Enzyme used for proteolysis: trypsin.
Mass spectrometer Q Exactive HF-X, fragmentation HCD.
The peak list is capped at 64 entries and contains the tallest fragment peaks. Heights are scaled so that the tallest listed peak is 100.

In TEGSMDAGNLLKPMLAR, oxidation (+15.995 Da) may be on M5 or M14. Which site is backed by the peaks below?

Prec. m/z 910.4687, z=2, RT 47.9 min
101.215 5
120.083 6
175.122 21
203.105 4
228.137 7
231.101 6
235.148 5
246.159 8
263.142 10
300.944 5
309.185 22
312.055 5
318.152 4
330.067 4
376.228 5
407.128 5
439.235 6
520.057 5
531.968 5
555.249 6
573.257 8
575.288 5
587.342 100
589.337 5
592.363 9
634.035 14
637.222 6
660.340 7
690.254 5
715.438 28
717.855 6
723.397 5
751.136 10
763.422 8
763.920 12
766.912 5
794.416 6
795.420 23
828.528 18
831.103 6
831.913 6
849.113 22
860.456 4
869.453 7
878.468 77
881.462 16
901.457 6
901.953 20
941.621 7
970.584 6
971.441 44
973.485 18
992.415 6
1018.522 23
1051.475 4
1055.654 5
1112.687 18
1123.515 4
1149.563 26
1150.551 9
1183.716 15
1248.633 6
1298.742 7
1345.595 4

M5 fits y5+ at 587.342, y6+ at 715.438 and y10+ at 1112.687; the alternative, M14, fails to. The site is M5: TEGSM(ox)DAGNLLKPMLAR.

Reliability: 99%
Interpreted peaks: 587.342 (y5+), 878.468 (parent-CH4SO++), 715.438 (y6+), 795.420 (y15++), 175.122 (y1+), 901.953 (parent-NH3++), 1112.687 (y10+), 828.528 (y7+), 1183.716 (y11+), 763.920 (y15-CH4SO++ isotope), 592.363 (y11++), 763.422 (y15-CH4SO++), 246.159 (y2+), 1298.742 (y12+), 901.457 (parent-H2O++), 992.415 (b10+), 231.101 (b2+), 637.222 (b6+), 1055.654 (y9+), 407.128 (internal GSM(ox)D), 723.397 (y13++), 766.912 (y14++), 690.254 (b7-H2O+), 203.105 (a2+)